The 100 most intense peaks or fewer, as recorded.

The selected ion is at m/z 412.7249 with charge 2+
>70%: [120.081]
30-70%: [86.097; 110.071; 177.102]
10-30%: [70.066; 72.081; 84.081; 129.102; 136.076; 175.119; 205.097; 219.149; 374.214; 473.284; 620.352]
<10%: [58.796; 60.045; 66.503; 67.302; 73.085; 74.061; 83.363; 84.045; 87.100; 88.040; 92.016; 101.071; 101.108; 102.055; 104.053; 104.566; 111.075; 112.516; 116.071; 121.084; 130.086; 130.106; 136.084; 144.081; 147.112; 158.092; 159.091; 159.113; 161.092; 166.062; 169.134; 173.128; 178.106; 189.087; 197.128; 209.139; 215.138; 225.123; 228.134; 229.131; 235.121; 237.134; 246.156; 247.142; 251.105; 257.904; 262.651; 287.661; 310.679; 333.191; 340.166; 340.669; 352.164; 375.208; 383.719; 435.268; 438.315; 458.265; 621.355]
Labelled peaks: 72.081 = imm V, 73.085 = imm V M+1, 84.045 = imm Q-NH3, 101.071 = imm Q, 120.081 = imm F, 121.084 = imm F M+1, 158.092 = y1-NH3, 175.119 = y1, 177.102 = a2, 178.106 = a2 M+1, 205.097 = b2, 219.149 = internal FV-CO, 228.134 = internal VQ, 229.131 = y2-NH3, 246.156 = y2, 247.142 = internal FV, 310.679 = y5++, 352.164 = b3, 374.214 = y3, 473.284 = y4, 620.352 = y5, 621.355 = y5 M+1
Peptide candidates: {"GFFVQAR": "99%"}
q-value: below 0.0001
Protein: Defense protein Hdd11 (LOC103508820, A0A1S3D1V1)
Residues: 77-83
Species: Diaphorina citri

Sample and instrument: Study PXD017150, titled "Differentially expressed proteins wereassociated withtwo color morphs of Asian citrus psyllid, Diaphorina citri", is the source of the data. Sample from Diaphorina citri. Whole psyllids cryoground, TCA/acetone precipitation, urea/TEAB resuspension, DTT reduction, MMTS alkylation, trypsin digestion, MCX SPE cleanup; LC-MS/MS on a Q Exactive. Digestion protease: trypsin. The mass spectrometer was Q Exactive.